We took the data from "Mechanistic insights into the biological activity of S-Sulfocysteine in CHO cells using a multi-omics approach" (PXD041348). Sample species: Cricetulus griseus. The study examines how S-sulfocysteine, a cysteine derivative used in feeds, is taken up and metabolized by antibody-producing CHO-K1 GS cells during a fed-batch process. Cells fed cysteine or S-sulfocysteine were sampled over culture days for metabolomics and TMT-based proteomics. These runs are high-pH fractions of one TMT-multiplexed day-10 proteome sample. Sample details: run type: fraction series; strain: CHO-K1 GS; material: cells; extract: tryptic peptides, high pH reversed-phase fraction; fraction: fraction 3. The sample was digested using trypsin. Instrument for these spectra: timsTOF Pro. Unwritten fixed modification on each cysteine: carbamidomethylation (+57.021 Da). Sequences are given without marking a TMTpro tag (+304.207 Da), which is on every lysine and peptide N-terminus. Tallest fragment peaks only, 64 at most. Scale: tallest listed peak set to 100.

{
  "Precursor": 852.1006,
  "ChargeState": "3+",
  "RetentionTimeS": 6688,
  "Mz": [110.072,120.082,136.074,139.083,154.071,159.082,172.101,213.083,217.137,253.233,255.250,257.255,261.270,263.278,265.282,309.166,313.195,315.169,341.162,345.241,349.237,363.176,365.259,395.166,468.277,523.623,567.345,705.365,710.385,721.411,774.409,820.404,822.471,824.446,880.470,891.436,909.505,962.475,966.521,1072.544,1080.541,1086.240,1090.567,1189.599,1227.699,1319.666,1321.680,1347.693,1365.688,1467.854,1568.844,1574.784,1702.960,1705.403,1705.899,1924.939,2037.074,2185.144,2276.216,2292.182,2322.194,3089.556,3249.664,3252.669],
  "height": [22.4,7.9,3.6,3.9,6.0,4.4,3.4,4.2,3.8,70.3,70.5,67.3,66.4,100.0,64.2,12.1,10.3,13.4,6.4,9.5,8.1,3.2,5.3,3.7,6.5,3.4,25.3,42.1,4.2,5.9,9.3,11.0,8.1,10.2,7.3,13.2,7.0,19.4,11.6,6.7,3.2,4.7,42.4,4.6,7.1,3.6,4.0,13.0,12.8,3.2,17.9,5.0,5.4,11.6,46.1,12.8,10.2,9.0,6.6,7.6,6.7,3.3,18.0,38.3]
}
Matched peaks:
y7	705.37
y8 +D	820.40
y9 +A	891.44
y10 +A	962.48
y12 +VQ	1189.60
b1 +Y	468.28
b2 +V	567.35
b4 +PG	721.41
b5 +T	822.47
b6 +S	909.51
b7 +G	966.52
b11	1365.69
b11-H2O	1347.69
b13-H2O	1574.78
imm(F)	120.08
imm(Y)	136.07
Hits: {"YVPGTSGPSNTVQAADPFTGAGR": "confident"}
Modified residues: only the fixed ones
Elemental formula: C105[13C]7H173N29[15N]2O37
Calculated mass: 2553.2784 Da
Mass error: +0.6 ppm
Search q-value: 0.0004
Protein match: Phospholipase A-2-activating protein (Plaa, G3HH63)
Position in protein: 477-499
Organism: Cricetulus griseus
Measured neutral mass: 2553.280 Da
Residues whose order the peaks leave open: P3-G4, P8-T11, V12-Q13, P17-R23